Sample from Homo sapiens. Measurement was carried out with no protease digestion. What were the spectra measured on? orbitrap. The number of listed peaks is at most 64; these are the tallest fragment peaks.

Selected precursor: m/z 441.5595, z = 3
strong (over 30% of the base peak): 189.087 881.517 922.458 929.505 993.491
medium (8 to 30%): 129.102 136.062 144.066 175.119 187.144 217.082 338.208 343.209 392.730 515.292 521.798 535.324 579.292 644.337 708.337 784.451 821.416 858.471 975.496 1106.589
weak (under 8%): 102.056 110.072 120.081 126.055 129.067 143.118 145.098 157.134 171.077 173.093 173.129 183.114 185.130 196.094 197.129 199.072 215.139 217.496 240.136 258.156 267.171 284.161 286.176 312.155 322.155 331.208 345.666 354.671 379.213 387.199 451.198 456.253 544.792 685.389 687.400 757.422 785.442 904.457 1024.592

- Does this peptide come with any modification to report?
  Yes. Modification(s): oxidation on M10.

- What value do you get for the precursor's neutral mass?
  (m/z − 1.00728) × 3 = 1321.657 Da.

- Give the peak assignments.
  175.119  y1
322.155  y2
451.198  y3
579.292  y4
708.337  y5
354.671  y5^2
821.416  y6
1106.589  y9
217.082  b2
258.156  y2-64
387.199  y3-64
515.292  y4-64
644.337  y5-64
345.666  y5-18^2
757.422  y6-64
858.471  y7-64
904.457  y7-18
929.505  y8-64
975.496  y8-18
544.792  y9-18^2
199.072  b2-18
312.155  b3-18
189.087  a2
286.176  TIA internal
102.056  imm(E)

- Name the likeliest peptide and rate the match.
  DTIATIEKEM(ox)R
Match probability: 0.99
Alternative assignments: none in contention

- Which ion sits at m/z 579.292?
  m/z 579.292 is due to y4, that is, the last 4 residues (KEMR), charge 1+.

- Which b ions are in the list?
  b2.